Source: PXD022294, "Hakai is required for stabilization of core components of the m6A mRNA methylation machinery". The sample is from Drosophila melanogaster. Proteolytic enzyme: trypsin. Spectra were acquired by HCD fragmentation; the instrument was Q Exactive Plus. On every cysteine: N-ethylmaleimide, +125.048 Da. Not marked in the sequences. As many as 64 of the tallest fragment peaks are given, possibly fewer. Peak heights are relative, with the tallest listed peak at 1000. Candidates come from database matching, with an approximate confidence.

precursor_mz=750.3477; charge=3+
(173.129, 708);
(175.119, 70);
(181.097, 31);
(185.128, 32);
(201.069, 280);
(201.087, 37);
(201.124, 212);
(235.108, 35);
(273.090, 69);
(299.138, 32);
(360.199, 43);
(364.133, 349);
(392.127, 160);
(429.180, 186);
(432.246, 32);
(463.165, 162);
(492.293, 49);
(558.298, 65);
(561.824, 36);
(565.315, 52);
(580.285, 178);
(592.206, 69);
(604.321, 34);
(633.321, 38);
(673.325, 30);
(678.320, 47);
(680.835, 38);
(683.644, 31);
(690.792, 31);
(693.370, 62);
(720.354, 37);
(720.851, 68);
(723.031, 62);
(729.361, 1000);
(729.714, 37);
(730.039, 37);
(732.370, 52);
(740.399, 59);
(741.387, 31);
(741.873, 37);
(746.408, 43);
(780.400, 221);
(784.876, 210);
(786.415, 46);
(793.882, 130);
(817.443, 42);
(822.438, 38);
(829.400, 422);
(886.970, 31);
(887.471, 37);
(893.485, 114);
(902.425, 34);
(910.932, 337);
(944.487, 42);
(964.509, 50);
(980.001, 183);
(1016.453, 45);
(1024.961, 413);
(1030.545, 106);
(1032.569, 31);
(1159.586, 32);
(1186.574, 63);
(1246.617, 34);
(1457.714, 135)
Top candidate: SICYAEPNSEHLSIGYANR (confidence 0.99)
Chemical formula: C97H145N27O33S
Theoretical neutral mass: 2248.0219 Da
Precursor error: -0.3 ppm
Backbone bonds with an ion: 15 of 18
Precursor neutral mass: 2248.021 Da
Fragment annotation: 175.12 y(1) | 360.20 y(3) | 580.29 y(5) | 693.37 y(6) | 780.40 y(7) | 893.49 y(8) | 1030.55 y(9) | 1159.59 y(10) | 1246.62 y(11) | 680.84 y(12)++ | 1457.71 y(13) | 729.36 y(13)++ | 793.88 y(14)++ | 829.40 y(15)++ | 910.93 y(16)++ | 1024.96 y(17)++ | 683.64 y(17)+++ | 201.12 b(2) | 429.18 b(3) | 720.35 y(13)-H2O++ | 720.85 y(13)-NH3++ | 784.88 y(14)-H2O++ | 902.43 y(16)-NH3++ | 1016.45 y(17)-NH3++ | 173.13 a(2) | 201.09 internal AE | 235.11 internal YA | 299.14 internal PNS | 364.13 internal CY-CO | 392.13 internal CY | 463.17 internal CYA | 592.21 internal CYAE | 678.32 internal PNSEHL